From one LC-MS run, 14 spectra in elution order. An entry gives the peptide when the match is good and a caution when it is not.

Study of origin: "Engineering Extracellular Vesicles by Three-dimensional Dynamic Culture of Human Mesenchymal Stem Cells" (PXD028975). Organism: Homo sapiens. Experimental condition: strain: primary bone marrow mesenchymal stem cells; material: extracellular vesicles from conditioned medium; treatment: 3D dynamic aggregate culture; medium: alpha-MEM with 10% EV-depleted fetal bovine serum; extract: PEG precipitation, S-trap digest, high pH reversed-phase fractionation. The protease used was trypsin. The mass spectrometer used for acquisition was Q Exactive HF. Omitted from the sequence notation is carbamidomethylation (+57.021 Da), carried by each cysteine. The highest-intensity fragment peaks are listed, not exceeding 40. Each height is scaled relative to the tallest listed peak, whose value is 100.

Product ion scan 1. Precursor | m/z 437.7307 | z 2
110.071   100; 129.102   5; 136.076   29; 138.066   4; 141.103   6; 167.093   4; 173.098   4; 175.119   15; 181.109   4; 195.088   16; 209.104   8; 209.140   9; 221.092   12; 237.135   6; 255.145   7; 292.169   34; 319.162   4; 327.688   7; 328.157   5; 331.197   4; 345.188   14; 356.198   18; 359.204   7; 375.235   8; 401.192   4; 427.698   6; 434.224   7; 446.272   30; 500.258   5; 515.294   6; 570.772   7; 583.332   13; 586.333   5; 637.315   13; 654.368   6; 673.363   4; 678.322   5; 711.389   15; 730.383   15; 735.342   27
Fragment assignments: 110.071 imm(H) | 136.076 imm(Y) | 175.119 y1 | 181.109 internal-AH-CO | 209.104 internal-AH | 221.092 b2 | 292.169 y5++ | 327.688 y6++ | 356.198 y7++ | 375.235 y3 | 446.272 y4 | 583.332 y5 | 654.368 y6 | 711.389 y7
Candidates, best first:
#1 YGAHASLR (very high)
Modified residues: none
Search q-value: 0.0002
Protein match: Olfactomedin-like protein 3 (OLFML3, Q9NRN5)
Position in protein: 369-376
Taxon: Homo sapiens

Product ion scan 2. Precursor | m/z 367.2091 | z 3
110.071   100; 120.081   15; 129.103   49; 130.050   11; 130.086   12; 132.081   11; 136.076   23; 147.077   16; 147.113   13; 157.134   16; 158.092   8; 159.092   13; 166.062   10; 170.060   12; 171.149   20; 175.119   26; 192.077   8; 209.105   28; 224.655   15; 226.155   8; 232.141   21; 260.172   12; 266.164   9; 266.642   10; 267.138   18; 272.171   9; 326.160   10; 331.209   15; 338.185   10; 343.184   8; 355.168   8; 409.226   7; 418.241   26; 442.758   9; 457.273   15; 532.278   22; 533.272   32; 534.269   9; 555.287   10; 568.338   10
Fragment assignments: 158.092 y1-NH3 | 159.092 imm(W) | 175.119 y1 | 232.141 y2 | 266.642 y5++ | 326.160 b2-NH3 | 331.209 y3 | 343.184 b2 | 418.241 y4 | 457.273 y8++ | 532.278 y5 | 568.338 b4
Candidates, best first:
#1 WRPKNSVGR (very high)
Modified residues: none
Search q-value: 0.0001
Protein match: Fibronectin (FN1, P02751)
Position in protein: 645-653
Taxon: Homo sapiens

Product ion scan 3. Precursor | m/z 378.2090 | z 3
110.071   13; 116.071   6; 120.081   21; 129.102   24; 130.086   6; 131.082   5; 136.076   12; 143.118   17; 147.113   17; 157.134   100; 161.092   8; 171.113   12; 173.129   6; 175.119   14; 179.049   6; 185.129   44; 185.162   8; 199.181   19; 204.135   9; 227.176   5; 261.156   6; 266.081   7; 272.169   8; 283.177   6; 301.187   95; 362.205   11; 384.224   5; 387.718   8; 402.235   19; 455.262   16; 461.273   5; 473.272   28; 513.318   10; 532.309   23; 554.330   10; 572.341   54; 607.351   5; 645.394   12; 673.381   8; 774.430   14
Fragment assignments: 161.092 a2 | 175.119 y1 | 272.169 y2 | 387.718 y6++ | 673.381 y5 | 774.430 y6
Candidates, best first:
#1 TSGITCIKPR (high)
Modified residues: only the fixed ones
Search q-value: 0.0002
Protein match: Reelin (RELN, P78509)
Position in protein: 1516-1525
Taxon: Homo sapiens

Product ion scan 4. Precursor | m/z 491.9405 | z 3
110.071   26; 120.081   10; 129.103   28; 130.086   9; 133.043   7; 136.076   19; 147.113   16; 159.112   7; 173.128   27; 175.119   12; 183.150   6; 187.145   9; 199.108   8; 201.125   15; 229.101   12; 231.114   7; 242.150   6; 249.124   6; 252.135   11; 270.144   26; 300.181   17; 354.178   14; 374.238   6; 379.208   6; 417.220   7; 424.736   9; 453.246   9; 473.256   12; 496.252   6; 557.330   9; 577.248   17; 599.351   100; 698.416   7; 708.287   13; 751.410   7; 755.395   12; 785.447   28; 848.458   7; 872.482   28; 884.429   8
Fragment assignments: 110.071 imm(H) | 129.103 y1-H2O | 130.086 y1-NH3 | 147.113 y1 | 242.150 b3 | 424.736 y8++ | 473.256 y9++ | 751.410 y7 | 848.458 y8
Candidates, best first:
#1 AAVVTSPPPTTAPHK (high)
Modified residues: none
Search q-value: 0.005
Protein match: Alpha-adducin (ADD1, P35611)
Position in protein: 7-21
Taxon: Homo sapiens

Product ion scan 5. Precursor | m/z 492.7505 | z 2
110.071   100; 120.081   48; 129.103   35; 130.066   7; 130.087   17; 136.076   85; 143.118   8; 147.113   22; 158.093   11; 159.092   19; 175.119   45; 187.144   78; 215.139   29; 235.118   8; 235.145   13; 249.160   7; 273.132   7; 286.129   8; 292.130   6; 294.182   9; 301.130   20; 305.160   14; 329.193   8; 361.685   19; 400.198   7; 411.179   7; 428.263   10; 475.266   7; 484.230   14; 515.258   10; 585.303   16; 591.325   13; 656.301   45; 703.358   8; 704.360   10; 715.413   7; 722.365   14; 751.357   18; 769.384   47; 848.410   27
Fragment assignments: 110.071 imm(H) | 120.081 imm(F) | 129.103 y1-H2O | 130.087 y1-NH3 | 136.076 imm(Y) | 147.113 y1 | 235.145 a2 | 273.132 b4-H2O++ | 292.130 internal-YQ | 294.182 y2 | 301.130 internal-YH | 361.685 y5++ | 400.198 b3 | 585.303 y4 | 722.365 y5
Candidates, best first:
#1 VYHYQFK (high)
Modified residues: none
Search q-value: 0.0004
Protein match: Hepatic triacylglycerol lipase (LIPC, P11150)
Position in protein: 351-357
Taxon: Homo sapiens

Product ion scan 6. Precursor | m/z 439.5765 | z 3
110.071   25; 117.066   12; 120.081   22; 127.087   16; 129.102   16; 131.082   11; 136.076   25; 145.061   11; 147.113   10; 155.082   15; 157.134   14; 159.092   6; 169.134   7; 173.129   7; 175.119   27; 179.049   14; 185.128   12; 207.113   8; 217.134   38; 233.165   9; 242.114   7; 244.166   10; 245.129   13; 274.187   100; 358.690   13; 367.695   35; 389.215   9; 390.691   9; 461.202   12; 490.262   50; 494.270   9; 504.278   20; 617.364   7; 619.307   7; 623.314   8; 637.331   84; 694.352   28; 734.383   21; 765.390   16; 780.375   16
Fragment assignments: no ion series assigned
Candidates, best first: no peptide assigned

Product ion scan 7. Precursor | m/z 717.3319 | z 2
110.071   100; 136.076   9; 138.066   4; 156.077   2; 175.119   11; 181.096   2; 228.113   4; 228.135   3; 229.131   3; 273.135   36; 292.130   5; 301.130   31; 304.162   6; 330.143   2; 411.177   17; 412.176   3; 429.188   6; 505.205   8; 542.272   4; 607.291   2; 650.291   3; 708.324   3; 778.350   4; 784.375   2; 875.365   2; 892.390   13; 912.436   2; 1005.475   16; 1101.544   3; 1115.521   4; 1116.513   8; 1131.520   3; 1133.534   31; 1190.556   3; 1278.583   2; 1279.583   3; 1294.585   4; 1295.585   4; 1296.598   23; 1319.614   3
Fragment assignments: no ion series assigned
Candidates, best first: no peptide assigned

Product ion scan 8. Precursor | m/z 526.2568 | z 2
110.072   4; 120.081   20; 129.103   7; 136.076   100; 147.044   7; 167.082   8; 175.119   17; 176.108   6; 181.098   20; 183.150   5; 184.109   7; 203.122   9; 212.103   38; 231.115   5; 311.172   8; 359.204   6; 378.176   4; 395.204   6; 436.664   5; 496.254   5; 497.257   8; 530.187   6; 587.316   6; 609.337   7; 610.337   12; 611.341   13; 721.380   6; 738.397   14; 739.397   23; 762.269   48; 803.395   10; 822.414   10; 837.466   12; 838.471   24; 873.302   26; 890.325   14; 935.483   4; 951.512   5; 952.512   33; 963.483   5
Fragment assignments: 120.081 imm(F) | 175.119 y1 | 231.115 b2-H2O | 359.204 y3 | 587.316 y5 | 803.395 y7
Candidates, best first:
#1 FTTDLDSPR (high)
Modified residues: none
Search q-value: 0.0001
Protein match: Tenascin (TNC, P24821)
Position in protein: 1883-1891
Taxon: Homo sapiens

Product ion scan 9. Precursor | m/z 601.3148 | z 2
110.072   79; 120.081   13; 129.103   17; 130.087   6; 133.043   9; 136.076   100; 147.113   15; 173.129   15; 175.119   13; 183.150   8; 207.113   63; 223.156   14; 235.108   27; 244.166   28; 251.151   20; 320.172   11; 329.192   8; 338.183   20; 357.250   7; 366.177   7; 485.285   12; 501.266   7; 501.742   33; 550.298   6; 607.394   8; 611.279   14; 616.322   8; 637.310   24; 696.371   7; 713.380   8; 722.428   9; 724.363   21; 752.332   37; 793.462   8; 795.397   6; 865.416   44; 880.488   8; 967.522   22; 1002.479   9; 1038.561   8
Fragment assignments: 110.072 imm(H) | 136.076 imm(Y) | 175.119 y1 | 207.113 a2 | 235.108 b2 | 880.488 y7 | 967.522 y8 | 1038.561 y9
Candidates, best first:
#1 YASINAHRNR (high)
Modified residues: none
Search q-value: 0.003
Protein match: Tau-tubulin kinase 2 (TTBK2, Q6IQ55)
Position in protein: 192-201
Taxon: Homo sapiens

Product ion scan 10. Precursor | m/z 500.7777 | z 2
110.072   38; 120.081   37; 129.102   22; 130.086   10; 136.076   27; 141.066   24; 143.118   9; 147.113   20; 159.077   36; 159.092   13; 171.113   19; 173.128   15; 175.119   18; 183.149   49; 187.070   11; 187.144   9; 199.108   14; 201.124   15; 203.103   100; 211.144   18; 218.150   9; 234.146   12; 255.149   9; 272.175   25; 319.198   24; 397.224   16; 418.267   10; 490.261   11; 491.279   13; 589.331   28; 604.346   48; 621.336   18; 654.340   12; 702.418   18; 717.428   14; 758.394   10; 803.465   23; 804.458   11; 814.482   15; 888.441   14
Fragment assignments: 129.102 y1-H2O | 130.086 y1-NH3 | 147.113 y1 | 159.077 a2 | 159.092 imm(W) | 187.070 b2 | 201.124 y2-NH3 | 218.150 y2 | 319.198 y3 | 397.224 internal-PIW | 418.267 y4 | 604.346 y5 | 717.428 y6 | 814.482 y7
Candidates, best first:
#1 GEPIWVTAK (very high)
Modified residues: none
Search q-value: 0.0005
Protein match: Ectonucleotide pyrophosphatase/phosphodiesterase family member 1 (ENPP1, P22413)
Position in protein: 303-311
Taxon: Homo sapiens

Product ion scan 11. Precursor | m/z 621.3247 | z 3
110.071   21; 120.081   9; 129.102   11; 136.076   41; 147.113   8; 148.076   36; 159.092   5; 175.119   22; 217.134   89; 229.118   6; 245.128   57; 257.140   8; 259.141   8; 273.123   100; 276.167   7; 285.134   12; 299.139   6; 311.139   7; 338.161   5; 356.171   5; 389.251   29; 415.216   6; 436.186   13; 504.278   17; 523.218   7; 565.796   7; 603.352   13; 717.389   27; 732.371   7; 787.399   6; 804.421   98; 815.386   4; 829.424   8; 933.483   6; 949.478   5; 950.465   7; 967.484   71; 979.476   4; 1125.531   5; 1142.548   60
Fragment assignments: 110.071 imm(H) | 175.119 y1 | 245.128 y4-NH3++ | 259.141 y2-NH3 | 276.167 y2 | 415.216 y7++ | 565.796 b11++ | 732.371 y6 | 829.424 y7
Candidates, best first:
#1 ALQNHVGEALPPEMVTR (high)
Modified residues: none
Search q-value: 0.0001
Protein match: MTOR-associated protein MEAK7 (MEAK7, Q6P9B6)
Position in protein: 49-65
Taxon: Homo sapiens

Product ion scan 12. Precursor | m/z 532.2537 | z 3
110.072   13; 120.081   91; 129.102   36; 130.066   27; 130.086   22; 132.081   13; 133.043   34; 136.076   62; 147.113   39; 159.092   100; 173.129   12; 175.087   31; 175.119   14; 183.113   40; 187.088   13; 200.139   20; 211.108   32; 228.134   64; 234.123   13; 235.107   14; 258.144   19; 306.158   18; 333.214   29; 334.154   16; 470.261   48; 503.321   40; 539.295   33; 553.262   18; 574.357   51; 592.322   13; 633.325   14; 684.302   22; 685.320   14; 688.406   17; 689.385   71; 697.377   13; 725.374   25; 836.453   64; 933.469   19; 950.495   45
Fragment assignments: 129.102 a2 | 130.086 y1-NH3 | 136.076 imm(Y) | 147.113 y1 | 159.092 imm(W) | 211.108 y3-NH3++ | 258.144 y2-NH3 | 539.295 b5 | 553.262 y4 | 684.302 y5 | 697.377 a6 | 725.374 b6
Candidates, best first:
#1 VGRPEWWMDYQK (high)
Modified residues: none
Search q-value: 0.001
Protein match: Proenkephalin-A (PENK, P01210)
Position in protein: 217-228
Taxon: Homo sapiens

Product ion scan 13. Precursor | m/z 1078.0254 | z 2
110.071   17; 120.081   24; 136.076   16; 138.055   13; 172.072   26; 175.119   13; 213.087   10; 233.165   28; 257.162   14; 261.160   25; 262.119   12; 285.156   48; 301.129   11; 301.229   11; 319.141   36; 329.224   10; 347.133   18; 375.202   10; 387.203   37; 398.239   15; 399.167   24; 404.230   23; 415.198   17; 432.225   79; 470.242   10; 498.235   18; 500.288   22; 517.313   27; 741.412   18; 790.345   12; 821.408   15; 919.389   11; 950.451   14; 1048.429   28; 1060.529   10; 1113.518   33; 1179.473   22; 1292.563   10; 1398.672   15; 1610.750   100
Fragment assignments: 120.081 imm(F) | 136.076 imm(Y) | 172.072 internal-NG | 213.087 internal-PD | 233.165 a2 | 261.160 b2 | 262.119 internal-FN | 285.156 internal-NGI | 319.141 internal-FNG | 375.202 b3 | 399.167 internal-PDW | 404.230 a4 | 415.198 b4-NH3 | 432.225 b4 | 498.235 internal-PDWV | 790.345 internal-PDWVYE | 821.408 y7 | 950.451 y8 | 1113.518 y9 | 1398.672 y11 | 1610.750 y13
Candidates, best first:
#1 IFNGIPDWVYEEEMLATK (high)
Modified residues: none
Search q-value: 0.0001
Protein match: Prolyl endopeptidase FAP (FAP, Q12884)
Position in protein: 192-209
Taxon: Homo sapiens

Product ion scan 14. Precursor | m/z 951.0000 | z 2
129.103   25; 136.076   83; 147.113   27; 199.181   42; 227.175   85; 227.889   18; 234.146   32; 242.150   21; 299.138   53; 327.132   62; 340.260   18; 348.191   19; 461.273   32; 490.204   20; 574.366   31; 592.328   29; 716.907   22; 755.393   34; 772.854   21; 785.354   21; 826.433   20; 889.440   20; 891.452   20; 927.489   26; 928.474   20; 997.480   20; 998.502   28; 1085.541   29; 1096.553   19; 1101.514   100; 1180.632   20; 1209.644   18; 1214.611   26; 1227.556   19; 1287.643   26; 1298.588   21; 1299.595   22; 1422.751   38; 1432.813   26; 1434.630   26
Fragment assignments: 129.103 y1-H2O | 136.076 imm(Y) | 147.113 y1 | 997.480 y9 | 1096.553 y10 | 1209.644 y11
Candidates, best first:
#1 ASVTGYLLVYESVDGTVK (low)